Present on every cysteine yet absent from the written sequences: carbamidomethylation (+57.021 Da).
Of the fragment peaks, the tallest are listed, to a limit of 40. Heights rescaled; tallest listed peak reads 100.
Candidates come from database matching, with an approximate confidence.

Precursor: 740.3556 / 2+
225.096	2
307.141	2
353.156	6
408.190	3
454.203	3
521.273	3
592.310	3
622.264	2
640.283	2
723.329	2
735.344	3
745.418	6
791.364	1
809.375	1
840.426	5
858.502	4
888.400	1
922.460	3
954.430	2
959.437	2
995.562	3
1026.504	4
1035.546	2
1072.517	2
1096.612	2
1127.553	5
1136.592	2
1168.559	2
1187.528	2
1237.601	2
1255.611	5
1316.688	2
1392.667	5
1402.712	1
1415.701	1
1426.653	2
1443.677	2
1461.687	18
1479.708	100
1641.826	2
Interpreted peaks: b2+ = 225.096; y2+ = 307.141; b3+ = 353.156; y3+ = 408.190; b4+ = 454.203; y4+ = 521.273; y5+ = 592.310; b5+ = 640.283; y7+ = 840.426; b7+ = 888.400; b8+ = 959.437; y8+ = 1026.504; b9+ = 1072.517; y9+ = 1127.553; y10-H2O+ = 1237.601; y10+ = 1255.611; y11+ = 1392.667; p+ = 1479.708
Rank 1: SHQTWTFALTCK
Certainty: 99%
Modifications: only the fixed ones
Elemental formula: C66H98N18O19S
Precursor mass error: -0.7 ppm
Explained intensity: 71%
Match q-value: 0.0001
Protein match: Probable helicase with zinc finger domain (Helz, Q6DFV5)
Position in protein: 277-288
Protein's organism: Mus musculus
Precursor neutral mass: 1478.697 Da

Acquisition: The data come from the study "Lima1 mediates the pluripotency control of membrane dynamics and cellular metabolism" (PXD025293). The material is from Mus musculus. Recorded for this sample: treatment: proximity-dependent biotinylation of Lima1 interactors; extract: anti-biotin antibody enrichment of biotinylated peptides. Protease for the digest: trypsin. The peptides were measured on timsTOF Pro. Fragment peaks have been charge-reduced to 1+ wherever their charge could be determined.